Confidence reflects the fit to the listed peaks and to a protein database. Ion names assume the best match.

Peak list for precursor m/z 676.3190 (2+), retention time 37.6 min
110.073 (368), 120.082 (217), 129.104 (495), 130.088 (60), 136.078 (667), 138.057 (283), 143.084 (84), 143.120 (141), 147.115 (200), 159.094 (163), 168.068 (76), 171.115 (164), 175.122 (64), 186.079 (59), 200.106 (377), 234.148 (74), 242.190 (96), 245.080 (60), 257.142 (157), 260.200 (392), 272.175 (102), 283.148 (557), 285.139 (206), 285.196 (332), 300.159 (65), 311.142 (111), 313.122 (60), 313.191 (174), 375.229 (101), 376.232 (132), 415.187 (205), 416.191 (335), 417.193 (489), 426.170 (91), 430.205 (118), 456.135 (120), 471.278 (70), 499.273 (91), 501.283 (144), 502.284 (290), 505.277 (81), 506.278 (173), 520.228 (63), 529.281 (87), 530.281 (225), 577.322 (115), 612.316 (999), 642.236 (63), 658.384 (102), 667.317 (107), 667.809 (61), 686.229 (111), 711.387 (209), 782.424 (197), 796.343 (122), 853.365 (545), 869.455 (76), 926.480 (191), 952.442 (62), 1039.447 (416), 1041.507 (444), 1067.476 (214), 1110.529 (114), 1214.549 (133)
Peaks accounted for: [(147.12, "y1 +K"), (234.15, "y2 +S"), (796.34, "y8"), (853.37, "y9 +G"), (1039.45, "y10 +W"), (520.23, "y10(2+)"), (143.08, "b2 +AA"), (200.11, "b3 +G"), (313.19, "b4 +L"), (499.27, "b5 +W"), (129.10, "y1-H2O"), (130.09, "y1-NH3"), (285.20, "a4"), (471.28, "a5"), (667.32, "prec-H2O(2+)"), (667.81, "prec-NH3(2+)"), (159.09, "imm. W")]
Putative peptide: AAGLWGGSSSEN[+0.9840]SK [85%]
Modified residues: deamidation on N12
Chemical formula: C56H86N16O23
Precursor mass error: +13.5 ppm
Intensity explained: 27%
Cleavages seen: 7 of 13
Precursor neutral mass: 1350.623 Da
Order not shown by the fragments: G7-N12

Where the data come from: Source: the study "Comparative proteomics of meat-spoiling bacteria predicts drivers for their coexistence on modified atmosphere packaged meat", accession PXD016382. Conditions of this sample: material: bacterial cells; medium: meat simulation medium; time: exponential growth phase. Proteins were cut into peptides with trypsin. Which instrument and fragmentation? Q Exactive HF-X and HCD.